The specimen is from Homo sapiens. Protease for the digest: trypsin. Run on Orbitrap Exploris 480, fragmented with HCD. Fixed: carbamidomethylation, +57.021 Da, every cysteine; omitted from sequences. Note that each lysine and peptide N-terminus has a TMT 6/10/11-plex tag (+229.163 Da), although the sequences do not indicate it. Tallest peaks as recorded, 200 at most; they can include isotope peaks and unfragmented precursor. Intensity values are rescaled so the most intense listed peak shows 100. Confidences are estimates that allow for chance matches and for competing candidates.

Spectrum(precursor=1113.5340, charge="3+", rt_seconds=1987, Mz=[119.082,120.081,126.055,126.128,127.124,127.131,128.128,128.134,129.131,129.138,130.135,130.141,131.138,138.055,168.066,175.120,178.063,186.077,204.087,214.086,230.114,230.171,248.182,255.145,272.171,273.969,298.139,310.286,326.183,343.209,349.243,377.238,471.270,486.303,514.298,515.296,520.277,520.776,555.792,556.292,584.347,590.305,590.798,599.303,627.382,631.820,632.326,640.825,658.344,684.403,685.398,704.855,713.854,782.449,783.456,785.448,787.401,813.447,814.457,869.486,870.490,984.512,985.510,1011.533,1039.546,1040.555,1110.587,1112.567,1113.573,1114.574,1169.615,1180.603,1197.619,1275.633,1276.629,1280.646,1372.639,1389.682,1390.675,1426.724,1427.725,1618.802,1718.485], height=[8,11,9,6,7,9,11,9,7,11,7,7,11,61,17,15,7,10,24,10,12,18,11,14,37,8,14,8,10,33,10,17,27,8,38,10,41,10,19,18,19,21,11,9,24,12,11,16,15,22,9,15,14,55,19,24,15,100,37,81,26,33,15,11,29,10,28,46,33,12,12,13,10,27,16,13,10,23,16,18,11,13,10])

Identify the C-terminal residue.
R, arginine.

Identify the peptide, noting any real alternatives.
#1 FHLGEPEASTQFM[Oxidation]TQNYQDSPTLQAPR: almost certain, 99%

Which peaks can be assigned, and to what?
813.447 b5, 869.486 y8, 782.449 y7, 520.277 b7^2, 514.298 b2, 814.457 b5 iso1, 272.171 y2, 984.512 y9, 343.209 y3, 1039.546 b7, 1110.587 b8, 1275.633 y11, 471.270 y4, 870.490 y8 iso1, 785.448 a5, 627.382 b3, 1389.682 y12, 684.403 b4, 590.305 b9-H2O^2, 555.792 b8^2, 584.347 y5, 783.456 y7 iso1, 556.292 b8^2 iso1, 1426.724 b11, 230.171 cleaved tag, 377.238 b1, 640.825 b10-H2O^2, 1276.629 y11 iso1, 1390.675 y12 iso1, 787.401 b12^2, 985.510 y9 iso1, 704.855 b11-H2O^2, 175.120 y1, 713.854 b11^2, 298.139 int. PEA, 255.145 y2-NH3, 1618.802 y14, 1280.646 b10-H2O, 230.114 int. TQ, 1169.615 a9, 128.128 reporter ion, 1427.725 b11 iso1, 120.081 immonium F, 129.138 reporter ion, 131.138 reporter ion, 1197.619 b9, 1372.639 y12-NH3, 515.296 b2 iso1, 1040.555 b7 iso1, 520.776 b7^2 iso1, 326.183 y3-NH3, 349.243 a1, 599.303 b9^2, 127.131 reporter ion, 685.398 y6, 128.134 reporter ion, 486.303 a2, 129.131 reporter ion, 130.141 reporter ion, 130.135 reporter ion, 127.124 reporter ion, 126.128 reporter ion

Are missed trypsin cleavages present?
None present.